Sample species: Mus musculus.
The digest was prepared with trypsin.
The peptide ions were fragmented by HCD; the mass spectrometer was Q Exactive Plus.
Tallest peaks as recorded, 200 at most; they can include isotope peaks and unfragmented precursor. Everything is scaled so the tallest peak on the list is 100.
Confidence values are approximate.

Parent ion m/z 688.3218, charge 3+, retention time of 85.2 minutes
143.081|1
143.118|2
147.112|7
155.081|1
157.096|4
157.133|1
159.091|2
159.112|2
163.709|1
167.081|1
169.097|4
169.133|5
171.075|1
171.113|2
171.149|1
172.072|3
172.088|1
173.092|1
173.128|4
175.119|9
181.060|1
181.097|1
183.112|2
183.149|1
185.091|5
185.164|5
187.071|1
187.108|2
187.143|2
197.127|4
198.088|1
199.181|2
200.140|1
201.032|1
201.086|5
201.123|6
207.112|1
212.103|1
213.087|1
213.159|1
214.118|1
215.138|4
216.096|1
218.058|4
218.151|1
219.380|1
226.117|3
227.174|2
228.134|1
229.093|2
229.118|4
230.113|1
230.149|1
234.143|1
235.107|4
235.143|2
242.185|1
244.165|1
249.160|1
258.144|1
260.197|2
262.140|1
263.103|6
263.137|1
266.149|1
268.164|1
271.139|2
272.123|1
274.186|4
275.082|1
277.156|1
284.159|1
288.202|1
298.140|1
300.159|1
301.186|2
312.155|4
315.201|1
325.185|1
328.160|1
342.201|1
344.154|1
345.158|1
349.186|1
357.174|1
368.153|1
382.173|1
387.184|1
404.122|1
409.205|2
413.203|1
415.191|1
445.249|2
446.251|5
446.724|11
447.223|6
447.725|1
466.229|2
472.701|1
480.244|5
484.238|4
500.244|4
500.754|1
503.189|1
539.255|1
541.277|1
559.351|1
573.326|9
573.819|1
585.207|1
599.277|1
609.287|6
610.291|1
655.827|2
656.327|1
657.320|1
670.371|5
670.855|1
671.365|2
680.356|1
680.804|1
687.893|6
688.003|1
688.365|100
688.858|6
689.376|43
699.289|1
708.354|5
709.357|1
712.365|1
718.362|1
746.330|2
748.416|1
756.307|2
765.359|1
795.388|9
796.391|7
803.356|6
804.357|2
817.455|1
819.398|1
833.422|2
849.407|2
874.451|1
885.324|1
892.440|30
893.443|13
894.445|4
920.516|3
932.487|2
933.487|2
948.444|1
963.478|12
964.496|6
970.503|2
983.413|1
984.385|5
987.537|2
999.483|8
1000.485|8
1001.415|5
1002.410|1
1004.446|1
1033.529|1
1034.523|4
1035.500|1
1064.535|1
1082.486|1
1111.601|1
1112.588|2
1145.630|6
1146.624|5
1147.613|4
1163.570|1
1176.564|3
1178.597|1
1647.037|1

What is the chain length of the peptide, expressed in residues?
It contains 21 residues.

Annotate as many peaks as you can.
147.112 -> y(1), 262.140 -> y(2), 409.205 -> y(3), 480.244 -> y(4), 609.287 -> y(5), 708.354 -> y(6), 795.388 -> y(7), 892.440 -> y(8), 446.724 -> y(8)^2+, 963.478 -> y(9), 218.058 -> b(2), 275.082 -> b(3), 404.122 -> b(4), 503.189 -> b(5), 1001.415 -> b(11), 984.385 -> b(11)-NH3, 214.118 -> int GGV, 228.134 -> int GVA, 229.093 -> int NGG, 266.149 -> int PSV-H2O, 268.164 -> int VAP, 271.139 -> int VNG, 284.159 -> int PSV, 325.185 -> int GVAP, 328.160 -> int GVNG, 387.184 -> int SVEA, 413.203 -> int PSVE, 447.223 -> int VEAF, 484.238 -> int PSVEA, 610.291 -> y(5) isotope, 709.357 -> y(6) isotope, 796.391 -> y(7) isotope, 893.443 -> y(8) isotope, 894.445 -> y(8) 2nd isotope, 1002.410 -> b(11) isotope

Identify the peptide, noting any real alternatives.
  GC(cam)GEVNGVNGGVAPSVEAFDK - almost certain

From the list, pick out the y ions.
y1, y2, y3, y4, y5, y6, y7, y8 and y9.

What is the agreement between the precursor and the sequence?
theoretical_mz=688.3215; error=+0.5 ppm.

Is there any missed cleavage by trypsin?
None.